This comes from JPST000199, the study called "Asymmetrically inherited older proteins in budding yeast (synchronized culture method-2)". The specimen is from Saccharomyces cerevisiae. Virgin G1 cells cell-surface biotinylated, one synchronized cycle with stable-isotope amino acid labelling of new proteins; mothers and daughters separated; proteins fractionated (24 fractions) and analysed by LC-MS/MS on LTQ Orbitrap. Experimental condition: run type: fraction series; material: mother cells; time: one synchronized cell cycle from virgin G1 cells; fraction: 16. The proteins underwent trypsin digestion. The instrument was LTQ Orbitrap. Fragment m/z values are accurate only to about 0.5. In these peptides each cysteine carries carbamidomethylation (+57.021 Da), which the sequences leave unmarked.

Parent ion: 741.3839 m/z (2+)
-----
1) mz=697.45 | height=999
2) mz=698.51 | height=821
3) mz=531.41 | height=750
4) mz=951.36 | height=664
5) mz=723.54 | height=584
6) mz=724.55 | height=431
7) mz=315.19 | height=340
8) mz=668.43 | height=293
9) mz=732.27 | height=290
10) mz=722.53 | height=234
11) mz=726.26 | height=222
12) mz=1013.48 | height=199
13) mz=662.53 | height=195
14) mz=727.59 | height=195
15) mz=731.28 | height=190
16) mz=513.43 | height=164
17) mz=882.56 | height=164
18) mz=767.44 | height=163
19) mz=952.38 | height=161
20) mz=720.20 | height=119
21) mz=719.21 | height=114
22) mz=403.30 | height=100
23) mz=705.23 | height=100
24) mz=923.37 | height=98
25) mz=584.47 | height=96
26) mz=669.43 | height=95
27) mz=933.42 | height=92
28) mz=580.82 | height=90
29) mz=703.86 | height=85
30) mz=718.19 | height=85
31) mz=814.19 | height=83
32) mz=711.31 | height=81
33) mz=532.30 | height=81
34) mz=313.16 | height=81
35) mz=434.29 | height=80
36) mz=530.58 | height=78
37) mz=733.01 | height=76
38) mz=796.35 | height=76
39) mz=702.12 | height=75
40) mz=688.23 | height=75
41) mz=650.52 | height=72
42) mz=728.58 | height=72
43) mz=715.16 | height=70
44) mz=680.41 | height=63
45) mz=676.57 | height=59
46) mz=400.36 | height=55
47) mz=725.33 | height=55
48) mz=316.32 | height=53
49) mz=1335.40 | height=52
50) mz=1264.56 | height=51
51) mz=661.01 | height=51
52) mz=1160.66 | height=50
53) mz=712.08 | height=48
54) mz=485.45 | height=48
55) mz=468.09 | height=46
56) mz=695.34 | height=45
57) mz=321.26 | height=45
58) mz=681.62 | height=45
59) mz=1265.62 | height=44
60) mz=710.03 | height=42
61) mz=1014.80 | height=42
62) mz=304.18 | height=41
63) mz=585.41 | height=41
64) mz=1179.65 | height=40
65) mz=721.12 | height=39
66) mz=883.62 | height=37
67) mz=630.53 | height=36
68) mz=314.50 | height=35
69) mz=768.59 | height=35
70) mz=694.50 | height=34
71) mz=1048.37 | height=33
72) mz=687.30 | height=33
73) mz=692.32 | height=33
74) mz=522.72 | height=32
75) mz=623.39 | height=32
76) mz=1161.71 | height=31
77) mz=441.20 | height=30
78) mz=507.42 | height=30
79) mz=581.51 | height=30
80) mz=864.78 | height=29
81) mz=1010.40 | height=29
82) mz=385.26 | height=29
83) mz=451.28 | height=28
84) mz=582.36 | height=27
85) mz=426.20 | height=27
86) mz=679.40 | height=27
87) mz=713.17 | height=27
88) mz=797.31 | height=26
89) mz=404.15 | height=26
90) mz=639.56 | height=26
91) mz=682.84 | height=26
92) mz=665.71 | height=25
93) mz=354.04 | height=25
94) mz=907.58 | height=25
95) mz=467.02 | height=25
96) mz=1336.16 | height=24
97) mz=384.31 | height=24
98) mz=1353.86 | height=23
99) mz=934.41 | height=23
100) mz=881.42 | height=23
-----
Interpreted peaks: 434.29 = y4, 531.41 = y5 +P, 668.43 = y6 +H, 767.44 = y7 +V, 882.56 = y8 +D, 1013.48 = y9 +M, 1160.66 = y10 +F, 580.82 = y10++, 662.53 = y11++ +Y, 814.19 = b7, 951.36 = b8 +H, 1048.37 = b9 +P, 513.43 = y5-H2O, 703.86 = y12-H2O++, 304.18 = b3-H2O, 451.28 = b4-H2O, 796.35 = b7-H2O, 933.42 = b8-H2O, 441.20 = a4, 687.30 = a6, 923.37 = a8, 732.27 = parent-H2O++, 532.30 = y5 13C, 669.43 = y6 13C, 768.59 = y7 13C, 797.31 = b7-H2O 13C, 883.62 = y8 13C, 934.41 = b8-H2O 13C, 952.38 = b8 13C, 1161.71 = y10 13C
Proposed sequence: GTYFMDVHPPLAK[Label:13C(6)]
Estimated confidence: near certain
Formula: C63[13C]6H102N16O18S; Theoretical neutral mass: 1480.7480 Da; Explained intensity: 37%; Bond coverage: 8 of 12; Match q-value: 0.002; Measured neutral mass: 1480.753 Da